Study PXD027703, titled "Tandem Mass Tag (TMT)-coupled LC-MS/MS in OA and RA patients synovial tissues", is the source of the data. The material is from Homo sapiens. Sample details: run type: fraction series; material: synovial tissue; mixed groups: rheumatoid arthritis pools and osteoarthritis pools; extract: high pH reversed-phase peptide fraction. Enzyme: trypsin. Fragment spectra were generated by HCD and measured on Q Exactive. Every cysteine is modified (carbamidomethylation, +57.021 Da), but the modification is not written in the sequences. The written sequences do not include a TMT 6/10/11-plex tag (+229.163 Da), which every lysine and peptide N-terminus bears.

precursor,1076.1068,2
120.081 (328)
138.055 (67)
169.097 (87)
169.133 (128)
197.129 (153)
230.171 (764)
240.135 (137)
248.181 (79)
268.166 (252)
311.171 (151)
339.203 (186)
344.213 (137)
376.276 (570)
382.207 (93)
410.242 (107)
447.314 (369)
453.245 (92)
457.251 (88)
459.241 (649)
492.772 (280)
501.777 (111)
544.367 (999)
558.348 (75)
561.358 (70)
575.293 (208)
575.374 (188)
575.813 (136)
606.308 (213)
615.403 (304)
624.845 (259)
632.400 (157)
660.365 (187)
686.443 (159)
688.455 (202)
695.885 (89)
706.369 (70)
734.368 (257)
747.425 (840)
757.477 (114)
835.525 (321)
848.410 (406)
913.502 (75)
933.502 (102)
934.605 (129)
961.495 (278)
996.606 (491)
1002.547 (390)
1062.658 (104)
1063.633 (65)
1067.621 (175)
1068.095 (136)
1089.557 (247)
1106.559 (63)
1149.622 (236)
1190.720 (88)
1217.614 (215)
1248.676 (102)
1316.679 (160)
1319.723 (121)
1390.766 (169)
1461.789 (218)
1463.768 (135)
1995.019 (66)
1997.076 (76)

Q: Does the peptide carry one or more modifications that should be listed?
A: No, nothing to report.

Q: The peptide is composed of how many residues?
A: It has 14 residues.

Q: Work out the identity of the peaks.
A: y1 (376.276), y2 (447.314), y3 (575.374), y4 (688.455), y5 (835.525), y7 (1062.658), y8 (1190.720), b1 (344.213), b2 (459.241), b3 (606.308), b4 (734.368), b5 (848.410), b6 (961.495), b7 (1089.557), b8 (1217.614), b9 (1316.679), y3-NH3 (558.348), a4 (706.369), a6 (933.502), imm(F) (120.081), intact tag (230.171)

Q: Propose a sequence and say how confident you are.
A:
1. NDFQNLQQVFLQAK: 99%

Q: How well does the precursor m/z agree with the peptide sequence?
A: theoretical_mz=1076.1018; error=+4.7 ppm.